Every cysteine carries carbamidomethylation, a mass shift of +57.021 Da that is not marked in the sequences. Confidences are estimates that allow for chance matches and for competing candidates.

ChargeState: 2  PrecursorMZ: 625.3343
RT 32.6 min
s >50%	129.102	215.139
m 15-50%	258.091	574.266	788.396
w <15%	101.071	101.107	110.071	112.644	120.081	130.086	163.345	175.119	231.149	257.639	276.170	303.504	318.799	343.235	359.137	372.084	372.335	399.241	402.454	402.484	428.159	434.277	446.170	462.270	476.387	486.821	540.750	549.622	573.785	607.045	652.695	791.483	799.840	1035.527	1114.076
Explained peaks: y2 +PV = 215.14, y3 +K = 343.24, y7 = 788.40, b2 +KF = 276.17, b4 +SV = 462.27, b9 = 1035.53, a1 = 101.11, a4 = 434.28, PCT internal = 359.14, PCTS internal = 446.17, PCTSK internal = 574.27, imm(F) = 120.08
Rank 1: KFSVPCTSKPV
Conf.: 90%
Modifications: only the fixed ones; Formula: C56H92N14O16S; Theoretical neutral mass: 1248.6536 Da; Error: +0.3 ppm; Explained intensity: 46%; Bonds covered: 4 of 10; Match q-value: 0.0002; Measured neutral mass: 1248.654 Da; Order not fixed by the main ion series: K1-F2, S3-V4, P5-S8, P10-V11

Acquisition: Sample organism: Schistosoma mansoni. The sample: material: esophageal fragment; time: adult, 45 days after mouse infection. The proteins underwent trypsin digestion.